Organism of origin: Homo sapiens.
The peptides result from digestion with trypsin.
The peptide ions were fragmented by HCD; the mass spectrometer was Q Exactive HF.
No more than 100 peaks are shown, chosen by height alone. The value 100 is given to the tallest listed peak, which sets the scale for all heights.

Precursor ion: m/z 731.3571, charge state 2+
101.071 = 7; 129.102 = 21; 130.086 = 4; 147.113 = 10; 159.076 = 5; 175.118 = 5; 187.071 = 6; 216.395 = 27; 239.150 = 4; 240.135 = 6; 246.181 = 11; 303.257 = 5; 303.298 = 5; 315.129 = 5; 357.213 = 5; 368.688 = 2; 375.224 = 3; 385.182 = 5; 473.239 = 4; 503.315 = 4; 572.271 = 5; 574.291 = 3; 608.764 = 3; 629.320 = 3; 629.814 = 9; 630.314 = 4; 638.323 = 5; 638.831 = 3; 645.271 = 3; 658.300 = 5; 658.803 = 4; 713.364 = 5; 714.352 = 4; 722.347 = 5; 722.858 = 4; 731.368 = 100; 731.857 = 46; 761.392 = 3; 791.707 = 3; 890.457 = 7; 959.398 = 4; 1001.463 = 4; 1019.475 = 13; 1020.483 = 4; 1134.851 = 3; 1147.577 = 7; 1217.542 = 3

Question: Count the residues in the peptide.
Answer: Residues: 12.

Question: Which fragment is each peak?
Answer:
- imm Q, 101.07
- y1-H2O, 129.10
- y1-NH3, 130.09
- y1, 147.11
- a2, 159.08
- b2, 187.07
- y2, 246.18
- b3, 315.13
- y3-H2O, 357.21
- y3, 375.22
- y4, 503.32
- b5, 572.27
- y9^2, 574.29
- b10^2, 608.76
- y10-H2O^2, 629.32
- y10-NH3^2, 629.81
- y10-NH3^2 13C, 630.31
- y10^2, 638.32
- y10^2 13C, 638.83
- b11^2, 658.30
- b11^2 13C, 658.80
- parent-H2O^2, 722.35
- parent-NH3^2, 722.86
- y6, 761.39
- y7, 890.46
- b8, 959.40
- y8-H2O, 1001.46
- y8, 1019.48
- y8 13C, 1020.48
- y9, 1147.58

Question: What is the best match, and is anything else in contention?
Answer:
1. GEQKEEEEKEVK: 99%